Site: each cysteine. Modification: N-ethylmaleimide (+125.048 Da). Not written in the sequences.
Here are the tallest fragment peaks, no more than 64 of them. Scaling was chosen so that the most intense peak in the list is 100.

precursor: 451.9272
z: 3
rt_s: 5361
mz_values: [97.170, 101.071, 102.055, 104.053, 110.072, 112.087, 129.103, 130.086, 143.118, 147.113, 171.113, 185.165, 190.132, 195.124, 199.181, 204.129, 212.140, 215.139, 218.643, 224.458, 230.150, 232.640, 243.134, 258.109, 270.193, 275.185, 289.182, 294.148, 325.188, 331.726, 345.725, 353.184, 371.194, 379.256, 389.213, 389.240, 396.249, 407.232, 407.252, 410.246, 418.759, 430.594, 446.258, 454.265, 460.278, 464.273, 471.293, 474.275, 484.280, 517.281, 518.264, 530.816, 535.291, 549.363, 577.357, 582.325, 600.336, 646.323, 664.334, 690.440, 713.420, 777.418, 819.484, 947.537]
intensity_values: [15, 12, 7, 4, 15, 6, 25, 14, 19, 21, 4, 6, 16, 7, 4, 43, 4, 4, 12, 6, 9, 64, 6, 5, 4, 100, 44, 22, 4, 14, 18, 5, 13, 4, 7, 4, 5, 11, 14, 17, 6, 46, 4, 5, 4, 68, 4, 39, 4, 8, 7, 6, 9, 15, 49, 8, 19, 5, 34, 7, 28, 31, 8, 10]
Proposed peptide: RIHGILEQIM[Oxidation]K, probability 99%
Formula: C59H104N18O16S; Calculated mass: 1352.7598 Da; Bond coverage: 9 of 10; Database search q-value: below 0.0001; Source protein: Secretory 24CD, isoform C (Sec24CD, M9PC99)
Peak identities:
* 101.07 = imm Q
* 102.06 = imm E
* 104.05 = imm M
* 110.07 = imm H
* 112.09 = imm R-NH3
* 129.10 = y1-H2O
* 130.09 = y1-NH3
* 143.12 = int. GI-CO
* 147.11 = y1
* 171.11 = int. GI
* 195.12 = b3-H2O++
* 204.13 = b3++
* 215.14 = int. LE-CO
* 230.15 = y2-CH4SO
* 232.64 = b4++
* 243.13 = int. LE
* 258.11 = int. EQ
* 270.19 = b2
* 289.18 = b5++
* 294.15 = y2
* 345.73 = b6++
* 353.18 = int. LEQ-H2O
* 371.19 = int. LEQ
* 379.26 = a3
* 389.21 = y6++
* 389.24 = b3-H2O
* 407.23 = y3
* 407.25 = b3
* 410.25 = b7++
* 430.59 = precursor-CH4SO+++
* 464.27 = b4
* 471.29 = y4-CH4SO
* 474.28 = b8++
* 484.28 = int. ILEQ
* 517.28 = y4-H2O
* 518.26 = y4-NH3
* 530.82 = b9++
* 535.29 = y4
* 549.36 = a5
* 577.36 = b5
* 600.34 = y5-CH4SO
* 646.32 = y5-H2O
* 664.33 = y5
* 690.44 = b6
* 713.42 = y6-CH4SO
* 777.42 = y6
* 819.48 = b7
* 947.54 = b8

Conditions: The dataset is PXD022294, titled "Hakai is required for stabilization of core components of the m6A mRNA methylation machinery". Sample from Drosophila melanogaster. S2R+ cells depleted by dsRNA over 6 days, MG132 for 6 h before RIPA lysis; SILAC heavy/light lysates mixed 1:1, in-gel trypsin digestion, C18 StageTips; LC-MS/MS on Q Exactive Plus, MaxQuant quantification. The sample: strain: S2R+; material: cells; genotype: control knockdown (lacZ dsRNA). The digestion used trypsin. The fragmentation method was HCD, and the measurements were made on Q Exactive Plus.